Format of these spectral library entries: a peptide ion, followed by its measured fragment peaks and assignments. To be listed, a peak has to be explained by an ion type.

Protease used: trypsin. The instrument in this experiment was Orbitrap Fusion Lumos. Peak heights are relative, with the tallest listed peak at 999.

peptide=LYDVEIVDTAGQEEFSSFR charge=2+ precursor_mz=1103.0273
peak 175.119 / 217 y(1)
peak 185.164 / 130 IV-CO internal
peak 186.088 / 44 GQ internal
peak 187.107 / 210 DV-CO internal
peak 201.123 / 79 VE-CO internal
peak 213.159 / 164 IV internal
peak 215.102 / 182 DV internal
peak 215.138 / 119 EI-CO internal
peak 217.082 / 44 DT internal
peak 225.123 / 71 EI-H2O internal
peak 229.118 / 147 VE internal
peak 243.134 / 114 EI internal
peak 249.159 / 314 a(2)
peak 277.154 / 246 b(2)
peak 279.098 / 219 YD internal
peak 305.159 / 57 y(2)-NH3
peak 342.201 / 169 VEI internal
peak 344.145 / 330 DVE internal
peak 378.166 / 96 YDV internal
peak 392.182 / 953 b(3)
peak 409.220 / 131 y(3)
peak 457.228 / 277 DVEI internal
peak 463.255 / 164 a(4)
peak 491.248 / 152 b(4)
peak 496.250 / 168 y(4)
peak 507.208 / 218 YDVE internal
peak 592.293 / 137 a(5)
peak 602.278 / 61 b(5)-H2O
peak 620.293 / 306 b(5)
peak 643.316 / 222 y(5)
peak 705.378 / 72 a(6)
peak 733.368 / 47 b(6)
peak 772.359 / 253 y(6)
peak 901.406 / 174 y(7)
peak 1029.465 / 137 y(8)
peak 1086.482 / 845 y(9)
peak 1157.522 / 427 y(10)
peak 1241.553 / 80 y(11)-NH3
peak 1258.568 / 792 y(11)
peak 1355.575 / 89 y(12)-H2O
peak 1356.582 / 153 y(12)-NH3
peak 1373.593 / 999 y(12)
peak 1472.662 / 935 y(13)
peak 1568.704 / 71 y(14)-NH3
peak 1585.748 / 462 y(14)
peak 1714.791 / 304 y(15)
Probability: 99%